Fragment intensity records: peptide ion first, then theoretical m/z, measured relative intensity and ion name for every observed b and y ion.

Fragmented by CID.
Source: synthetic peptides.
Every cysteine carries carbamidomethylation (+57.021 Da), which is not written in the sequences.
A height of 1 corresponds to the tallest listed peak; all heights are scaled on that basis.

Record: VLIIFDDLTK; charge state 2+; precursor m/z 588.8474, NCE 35
213.160|0.390 "b2"
248.160|0.030 "y2"
326.244|0.480 "b3"
361.245|0.040 "y3"
439.328|0.310 "b4"
476.271|0.090 "y4"
482.771|0.340 "y8 2+"
539.313|0.050 "y9 2+"
701.423|0.050 "b6"
738.367|0.950 "y6"
816.450|0.030 "b7"
851.451|0.910 "y7"
929.534|0.060 "b8"
964.535|1.000 "y8"
1030.582|0.140 "b9"
1077.619|0.030 "y9"

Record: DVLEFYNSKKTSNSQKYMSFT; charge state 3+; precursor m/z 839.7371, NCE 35
267.134|0.041 "y2"
328.187|0.093 "b3"
354.166|0.021 "y3"
457.229|0.124 "b4"
485.206|0.021 "y4"
553.253|0.010 "y9 2+"
596.769|0.010 "y10 2+"
604.298|0.082 "b5"
612.817|0.010 "b10 2+"
647.293|0.010 "y11 2+"
648.270|0.062 "y5"
663.340|0.062 "b11 2+"
706.856|0.052 "b12 2+"
711.340|0.113 "y12 2+"
763.878|0.124 "b13 2+"
767.361|0.093 "b6"
775.388|0.124 "y13 2+"
776.365|0.113 "y6"
807.394|0.124 "b14 2+"
818.904|0.124 "y14 2+"
871.423|0.082 "b15 2+"
875.925|0.258 "y15 2+"
881.404|0.021 "b7"
904.423|0.041 "y7"
935.471|0.237 "b16 2+"
957.457|0.608 "y16 2+"
968.436|0.041 "b8"
991.455|0.103 "y8"
1017.002|0.196 "b17 2+"
1030.991|1.000 "y17 2+"
1082.523|0.619 "b18 2+"
1095.512|0.835 "y18 2+"
1096.531|0.361 "b9"
1105.498|0.072 "y9"
1126.039|0.546 "b19 2+"
1152.054|0.660 "y19 2+"
1192.530|0.072 "y10"
1199.573|0.371 "b20 2+"
1201.589|0.072 "y20 2+"
1224.626|0.052 "b10"
1293.578|0.052 "y11"
1421.673|0.021 "y12"

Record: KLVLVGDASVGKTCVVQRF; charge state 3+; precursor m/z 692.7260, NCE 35
225.627|0.020 "y3 2+"
242.186|0.030 "b2"
322.187|0.030 "y2"
324.695|0.080 "y5 2+"
341.255|0.060 "b3"
442.266|0.020 "b9 2+"
450.246|0.060 "y3"
454.339|0.090 "b4"
455.234|0.050 "y7 2+"
491.800|0.020 "b10 2+"
519.282|0.030 "y8 2+"
520.311|0.040 "b11 2+"
547.792|0.090 "y9 2+"
549.314|0.120 "y4"
553.407|0.180 "b5"
584.358|0.020 "b12 2+"
597.327|0.050 "y10 2+"
610.429|0.170 "b6"
634.882|0.040 "b13 2+"
640.843|0.040 "y11 2+"
648.383|0.090 "y5"
676.361|0.370 "y12 2+"
714.898|0.010 "b14 2+"
725.456|0.090 "b7"
733.875|0.040 "y13 2+"
762.385|0.670 "y14 2+"
764.432|0.040 "b15 2+"
796.493|0.030 "b8"
808.413|0.150 "y6"
811.920|0.530 "y15 2+"
813.966|0.050 "b16 2+"
868.462|0.610 "y16 2+"
877.995|0.160 "b17 2+"
883.525|0.040 "b9"
909.461|0.290 "y7"
917.996|1.000 "y17 2+"
956.046|0.360 "b18 2+"
974.538|0.780 "y18 2+"
982.593|0.060 "b10"
1037.556|0.030 "y8"
1039.615|0.050 "b11"
1094.578|0.100 "y9"
1167.710|0.030 "b12"
1193.646|0.020 "y10"
1280.678|0.020 "y11"

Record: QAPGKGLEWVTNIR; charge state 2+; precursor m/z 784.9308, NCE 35
503.294|0.061 "y4"
602.362|0.030 "y5"
685.383|1.000 "y12 2+"
720.902|0.030 "y13 2+"
788.441|0.061 "y6"
917.484|0.061 "y7"
1087.589|0.212 "y9"
1369.759|0.061 "y12"

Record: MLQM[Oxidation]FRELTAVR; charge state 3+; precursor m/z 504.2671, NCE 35
175.119|0.010 "y1"
245.132|0.100 "b2"
274.187|0.010 "y2"
345.224|0.040 "y3"
373.190|0.050 "b3"
412.201|0.070 "b6 2+"
422.754|0.170 "y7 2+"
446.272|0.110 "y4"
476.723|0.150 "b7 2+"
496.288|0.280 "y8 2+"
520.226|0.060 "b4"
533.265|0.080 "b8 2+"
559.356|0.020 "y5"
569.805|0.230 "y9 2+"
583.788|0.020 "b9 2+"
619.307|0.040 "b10 2+"
633.835|1.000 "y10 2+"
667.294|0.020 "b5"
668.841|0.020 "b11 2+"
688.399|0.040 "y6"
690.377|0.530 "y11 2+"

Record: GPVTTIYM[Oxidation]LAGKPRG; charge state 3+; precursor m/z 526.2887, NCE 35
155.081|0.020 "b2"
254.150|0.050 "b3"
257.658|0.010 "y5 2+"
329.193|0.010 "y3"
355.198|0.050 "b4"
423.237|0.040 "y8 2+"
456.245|0.030 "b5"
457.288|0.020 "y4"
504.768|0.330 "y9 2+"
514.310|0.410 "y5"
561.310|0.150 "y10 2+"
569.329|0.030 "b6"
611.834|0.450 "y11 2+"
662.358|1.000 "y12 2+"
711.892|0.400 "y13 2+"
732.393|0.030 "b7"

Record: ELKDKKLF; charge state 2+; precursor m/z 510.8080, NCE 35
166.086|0.082 "y1"
243.134|0.049 "b2"
279.170|0.246 "y2"
307.679|0.016 "b5 2+"
371.229|0.098 "b3"
389.745|0.361 "y6 2+"
407.265|0.148 "y3"
428.269|0.558 "b7 2+"
446.287|1.000 "y7 2+"
486.256|0.164 "b4"
535.360|0.344 "y4"
614.351|0.082 "b5"
650.387|0.246 "y5"
742.446|0.164 "b6"
778.482|0.164 "y6"
855.530|0.082 "b7"

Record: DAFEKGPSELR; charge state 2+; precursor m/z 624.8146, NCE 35
288.203|0.230 "y2"
334.140|0.100 "b3"
393.727|0.090 "y7 2+"
417.246|0.010 "y3"
458.248|0.040 "y8 2+"
463.182|0.130 "b4"
504.278|0.010 "y4"
531.783|0.230 "y9 2+"
567.301|0.380 "y10 2+"
591.277|0.020 "b5"
601.330|0.230 "y5"
648.299|0.060 "b6"
658.352|1.000 "y6"
786.447|0.310 "y7"
915.489|0.110 "y8"
961.426|0.130 "b9"
1062.558|0.020 "y9"
1074.510|0.020 "b10"

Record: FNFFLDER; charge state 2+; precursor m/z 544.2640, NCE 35
175.119|0.030 "y1"
262.119|0.540 "b2"
304.162|0.320 "y2"
409.187|0.320 "b3"
413.708|0.070 "y6 2+"
419.188|0.290 "y3"
470.730|0.020 "y7 2+"
532.273|0.500 "y4"
556.255|0.040 "b4"
669.340|0.090 "b5"
679.341|0.680 "y5"
784.366|0.170 "b6"
826.409|1.000 "y6"
913.409|0.010 "b7"
940.452|0.060 "y7"

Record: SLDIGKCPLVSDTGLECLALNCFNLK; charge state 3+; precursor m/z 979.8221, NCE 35
316.150|0.020 "b3"
374.240|0.140 "y3"
387.694|0.020 "b7 2+"
429.234|0.030 "b4"
454.737|0.050 "y7 2+"
486.256|0.020 "b5"
492.763|0.010 "b9 2+"
521.308|0.150 "y4"
542.297|0.020 "b10 2+"
546.797|0.020 "y9 2+"
585.813|0.030 "b11 2+"
614.351|0.060 "b6"
626.812|0.040 "y10 2+"
643.326|0.030 "b12 2+"
681.339|0.380 "y5"
691.334|0.090 "y11 2+"
693.850|0.040 "b13 2+"
722.361|0.050 "b14 2+"
747.876|0.040 "y12 2+"
774.381|0.120 "b7"
776.387|0.050 "y13 2+"
778.903|0.140 "b15 2+"
795.382|1.000 "y6"
826.910|0.040 "y14 2+"
843.424|0.160 "b16 2+"
871.434|0.210 "b8"
884.424|0.100 "y15 2+"
908.466|0.700 "y7"
923.440|0.210 "b17 2+"
927.940|0.060 "y16 2+"
984.518|0.030 "b9"
1015.500|0.330 "b19 2+"
1072.042|0.480 "b20 2+"
1082.542|0.060 "y19 2+"
1083.587|0.360 "b10"
1092.587|0.170 "y9"
1129.064|0.370 "b21 2+"
1162.558|0.070 "y20 2+"
1170.619|0.040 "b11"
1209.079|0.190 "b22 2+"
1226.605|0.040 "y21 2+"
1252.618|0.190 "y10"
1282.613|0.190 "b23 2+"
1285.646|0.070 "b12"
1311.658|0.030 "y23 2+"
1339.635|0.200 "b24 2+"
1369.172|0.020 "y24 2+"
1381.660|0.090 "y11"
1386.693|0.050 "b13"
1396.177|0.420 "b25 2+"
1443.715|0.030 "b14"
1494.744|0.010 "y12"
1551.766|0.020 "y13"
1556.799|0.040 "b15"
1685.841|0.030 "b16"
1854.872|0.010 "y16"